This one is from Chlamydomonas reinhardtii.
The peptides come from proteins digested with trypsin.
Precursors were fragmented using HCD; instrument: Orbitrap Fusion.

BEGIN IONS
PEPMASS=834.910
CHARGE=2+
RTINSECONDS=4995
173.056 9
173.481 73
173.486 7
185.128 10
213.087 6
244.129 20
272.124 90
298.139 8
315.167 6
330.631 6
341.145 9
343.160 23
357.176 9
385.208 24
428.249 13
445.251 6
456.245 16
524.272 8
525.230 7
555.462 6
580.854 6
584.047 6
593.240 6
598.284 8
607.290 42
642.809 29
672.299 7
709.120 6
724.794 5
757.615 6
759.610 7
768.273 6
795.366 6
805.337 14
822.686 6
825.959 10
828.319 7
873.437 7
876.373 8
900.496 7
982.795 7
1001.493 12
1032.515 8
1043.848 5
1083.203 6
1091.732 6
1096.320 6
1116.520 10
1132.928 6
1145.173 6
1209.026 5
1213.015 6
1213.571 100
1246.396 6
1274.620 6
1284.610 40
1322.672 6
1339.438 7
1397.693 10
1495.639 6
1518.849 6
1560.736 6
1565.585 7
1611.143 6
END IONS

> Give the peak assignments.
y(4) at 524.272; y(7) +TTF at 873.437; y(8) +Q at 1001.493; y(9) +D at 1116.520; y(10) +P at 1213.571; y(10)++ at 607.290; y(11) +A at 1284.610; y(11)++ at 642.809; y(12) +I at 1397.693; b(2) +N[Deamidated]G at 173.056; b(3) +V at 272.124; b(4) +I at 385.208; b(5) +A at 456.245; y(10)-H2O++ at 598.284; a(3) at 244.129; a(5) at 428.249; internal-IA at 185.128; internal-PD at 213.087; internal-PDQ at 341.145; internal-FDYV at 525.230

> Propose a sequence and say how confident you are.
{"N[Deamidated]GVIAPDQTTFDYVK": "98%"}